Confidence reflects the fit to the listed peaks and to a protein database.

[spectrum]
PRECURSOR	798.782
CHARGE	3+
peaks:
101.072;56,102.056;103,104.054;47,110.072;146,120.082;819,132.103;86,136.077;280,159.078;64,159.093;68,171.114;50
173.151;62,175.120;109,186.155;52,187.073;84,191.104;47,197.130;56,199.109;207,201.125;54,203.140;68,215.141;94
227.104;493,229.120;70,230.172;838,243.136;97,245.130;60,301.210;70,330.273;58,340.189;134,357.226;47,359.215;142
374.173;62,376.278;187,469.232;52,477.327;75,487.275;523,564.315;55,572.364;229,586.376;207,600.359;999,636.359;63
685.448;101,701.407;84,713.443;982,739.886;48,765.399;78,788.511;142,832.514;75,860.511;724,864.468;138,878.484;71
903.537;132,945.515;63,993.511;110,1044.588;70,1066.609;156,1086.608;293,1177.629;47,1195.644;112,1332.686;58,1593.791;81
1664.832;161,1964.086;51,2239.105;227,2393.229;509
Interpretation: [+229.1629]-EQIIFPEIEYDK[+229.1629]IDAL (very strong, 99%)
Elemental formula: C106[13C]8H178N20[15N]2O33
Calculated monoisotopic mass: 2393.3136 Da
Explained intensity: 77%
Cleavages seen: 13 of 15
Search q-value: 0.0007
Protein: Large ribosomal subunit protein uL5 (rplE, Q0K631)
Measured neutral mass: 2393.324 Da
Termini: one end was not made by the enzyme
Residues the ladder does not order: P6-E7, I13-D14
Peak annotations: 101.07 = Imm-Q; 102.06 = Imm-E; 120.08 = Imm-F; 132.10 = y1; 136.08 = Imm-Y; 159.08 = int DA-CO; 187.07 = int DA; 199.11 = int PE-CO; 201.13 = int ID-CO; 203.14 = y2; 215.14 = int EI-CO; 227.10 = int PE; 229.12 = int ID; 230.17 = tag ion; 243.14 = int EI; 245.13 = int FP; 340.19 = int PEI; 359.22 = b1; 374.17 = int FPE; 469.23 = int PEIE; 487.28 = b2; 572.36 = a3; 586.38 = int DK[+229.1629]I; 600.36 = b3; 636.36 = int YDK[+229.1629]; 685.45 = a4; 701.41 = int DK[+229.1629]ID; 713.44 = b4; 765.40 = int EYDK[+229.1629]; 788.51 = y5; 832.51 = a5; 860.51 = b5; 903.54 = y6; 1066.61 = y7; 1086.61 = b7; 1177.63 = y8-H2O; 1195.64 = y8; 1964.09 = b12

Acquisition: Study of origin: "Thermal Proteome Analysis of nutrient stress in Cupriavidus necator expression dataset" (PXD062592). The sample was obtained from Cupriavidus necator H16. Experimental condition: strain: H16; material: cells. The proteins had been digested by trypsin. The spectra were recorded on Q Exactive. Fragment peaks have been charge-reduced to 1+ wherever their charge could be determined.